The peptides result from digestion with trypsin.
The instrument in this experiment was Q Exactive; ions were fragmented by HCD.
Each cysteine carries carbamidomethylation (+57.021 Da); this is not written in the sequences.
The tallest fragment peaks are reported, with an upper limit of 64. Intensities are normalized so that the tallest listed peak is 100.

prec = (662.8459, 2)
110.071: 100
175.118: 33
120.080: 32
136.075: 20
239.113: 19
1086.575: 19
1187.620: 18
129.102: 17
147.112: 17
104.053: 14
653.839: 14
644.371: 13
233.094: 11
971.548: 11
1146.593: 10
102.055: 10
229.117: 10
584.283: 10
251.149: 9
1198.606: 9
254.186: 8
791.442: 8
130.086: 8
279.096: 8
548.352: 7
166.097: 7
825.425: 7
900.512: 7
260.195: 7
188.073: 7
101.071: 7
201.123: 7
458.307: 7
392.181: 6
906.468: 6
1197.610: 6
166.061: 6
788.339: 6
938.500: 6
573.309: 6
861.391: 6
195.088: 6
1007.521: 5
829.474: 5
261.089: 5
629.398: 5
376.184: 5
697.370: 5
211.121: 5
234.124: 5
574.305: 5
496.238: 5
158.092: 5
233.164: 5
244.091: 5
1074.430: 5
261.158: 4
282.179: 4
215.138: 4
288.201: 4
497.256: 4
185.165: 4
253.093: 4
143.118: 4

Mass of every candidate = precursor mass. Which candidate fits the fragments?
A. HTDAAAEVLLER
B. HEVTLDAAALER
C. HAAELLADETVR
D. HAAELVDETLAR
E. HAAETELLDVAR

(A)

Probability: 0.99
Ion assignments: 102.055 is Imm-E | 110.071 is Imm-H | 158.092 is y1-NH3 | 175.118 is y1 | 211.121 is a2 | 239.113 is b2 | 629.398 is y5 | 653.839 is p-H2O++ | 829.474 is y7 | 900.512 is y8 | 971.548 is y9 | 1086.575 is y10 | 1187.620 is y11
Further peaks fit a co-eluting peptide: MEGDLNEMEIQLSHANR (3+, m/z 662.97): 261.089 is b2 | 497.256 is y4 | 584.283 is y5 | 697.370 is y6 | 825.425 is y7